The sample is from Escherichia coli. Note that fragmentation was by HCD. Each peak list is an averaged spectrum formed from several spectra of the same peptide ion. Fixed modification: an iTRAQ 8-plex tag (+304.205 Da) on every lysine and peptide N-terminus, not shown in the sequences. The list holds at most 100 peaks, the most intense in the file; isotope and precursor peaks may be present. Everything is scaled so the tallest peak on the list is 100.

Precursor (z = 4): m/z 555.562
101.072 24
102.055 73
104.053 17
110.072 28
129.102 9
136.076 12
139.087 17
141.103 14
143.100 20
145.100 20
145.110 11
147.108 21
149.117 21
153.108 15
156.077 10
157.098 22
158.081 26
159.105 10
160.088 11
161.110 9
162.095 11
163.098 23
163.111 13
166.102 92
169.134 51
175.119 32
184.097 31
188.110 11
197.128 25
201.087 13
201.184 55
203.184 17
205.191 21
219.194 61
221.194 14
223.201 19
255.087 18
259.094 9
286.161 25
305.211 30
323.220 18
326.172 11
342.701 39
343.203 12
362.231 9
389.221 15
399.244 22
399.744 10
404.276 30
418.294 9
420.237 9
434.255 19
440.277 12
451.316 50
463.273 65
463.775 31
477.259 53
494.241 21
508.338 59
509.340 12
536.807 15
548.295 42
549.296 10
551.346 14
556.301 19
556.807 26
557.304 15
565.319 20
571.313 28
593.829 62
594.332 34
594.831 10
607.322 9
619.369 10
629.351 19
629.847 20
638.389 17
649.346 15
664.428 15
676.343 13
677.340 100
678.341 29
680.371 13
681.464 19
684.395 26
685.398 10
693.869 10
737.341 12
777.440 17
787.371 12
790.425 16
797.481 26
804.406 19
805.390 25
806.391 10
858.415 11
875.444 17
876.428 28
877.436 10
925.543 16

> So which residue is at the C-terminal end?
That is lysine (K).

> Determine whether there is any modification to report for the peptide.
No modifications to list.

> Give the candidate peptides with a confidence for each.
#1 EHLIQFGGAEPVEGK (confident)

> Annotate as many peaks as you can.
* 101.07 = imm Q
* 102.06 = imm E
* 110.07 = imm H
* 286.16 = b2++
* 305.21 = intact tag
* 326.17 = int. EPV
* 342.70 = b3++
* 343.20 = b3++ iso1
* 389.22 = int. IQF
* 399.24 = b4++
* 399.74 = b4++ iso1
* 434.26 = b1
* 451.32 = y1
* 463.27 = b5++
* 463.78 = b5++ iso1
* 508.34 = y2
* 509.34 = y2 iso1
* 536.81 = b6++
* 565.32 = b7++
* 571.31 = b2
* 593.83 = b8++
* 594.33 = b8++ iso1
* 594.83 = b8++ iso2
* 619.37 = y3-H2O
* 629.35 = b9++
* 629.85 = b9++ iso1
* 684.40 = b3
* 685.40 = b3 iso1
* 693.87 = b10++
* 797.48 = b4
* 925.54 = b5

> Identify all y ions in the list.
y1 and y2.